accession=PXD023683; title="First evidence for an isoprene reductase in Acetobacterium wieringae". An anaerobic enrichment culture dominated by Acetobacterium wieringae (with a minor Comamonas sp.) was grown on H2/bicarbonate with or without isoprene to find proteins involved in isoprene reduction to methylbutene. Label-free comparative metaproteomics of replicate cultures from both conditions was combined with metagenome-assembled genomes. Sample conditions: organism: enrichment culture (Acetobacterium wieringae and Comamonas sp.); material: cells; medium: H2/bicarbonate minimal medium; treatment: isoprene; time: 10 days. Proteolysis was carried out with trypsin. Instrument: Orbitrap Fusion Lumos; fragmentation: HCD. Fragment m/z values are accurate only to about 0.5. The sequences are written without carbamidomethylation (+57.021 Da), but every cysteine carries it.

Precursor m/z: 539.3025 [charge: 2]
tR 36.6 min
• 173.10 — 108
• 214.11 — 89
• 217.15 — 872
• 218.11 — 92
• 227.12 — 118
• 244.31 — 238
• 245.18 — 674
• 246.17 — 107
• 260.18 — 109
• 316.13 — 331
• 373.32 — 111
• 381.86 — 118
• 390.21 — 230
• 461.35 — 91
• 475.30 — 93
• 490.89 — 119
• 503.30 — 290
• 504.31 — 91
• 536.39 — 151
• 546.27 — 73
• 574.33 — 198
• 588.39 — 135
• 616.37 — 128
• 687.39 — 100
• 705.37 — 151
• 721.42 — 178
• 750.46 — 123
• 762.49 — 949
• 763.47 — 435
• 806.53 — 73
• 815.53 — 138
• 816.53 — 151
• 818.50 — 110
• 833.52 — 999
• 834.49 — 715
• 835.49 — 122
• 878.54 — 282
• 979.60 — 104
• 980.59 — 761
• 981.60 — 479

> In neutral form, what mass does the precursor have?
Taking the proton mass 1.00728 off the m/z and then multiplying by 2 gives 1076.590 Da.

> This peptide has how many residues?
9 residues in total.

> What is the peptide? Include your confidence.
1. PFAPEYLLK, probability 0.99

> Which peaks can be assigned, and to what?
260.18 is y2 | 373.32 is y3 | 536.39 is y4 | 762.49 is y6 | 381.86 is y6(2+) | 833.52 is y7 | 980.59 is y8 | 490.89 is y8(2+) | 245.18 is b2 | 316.13 is b3 | 705.37 is b6 | 818.50 is b7 | 815.53 is y7-18 | 816.53 is y7-17 | 227.12 is b2-18 | 687.39 is b6-18 | 217.15 is a2 | 763.47 is y6+i | 981.60 is y8+i

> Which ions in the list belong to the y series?
y2, y3, y4, y6, y7 and y8.

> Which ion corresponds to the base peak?
mz=833.52; ion=y7; description=the last 7 residues (APEYLLK), charge 1+

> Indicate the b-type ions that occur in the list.
b2, b3, b6 and b7.

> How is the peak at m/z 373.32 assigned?
Peak at m/z 373.32, assigned y3: the last 3 residues (LLK), charge 1+.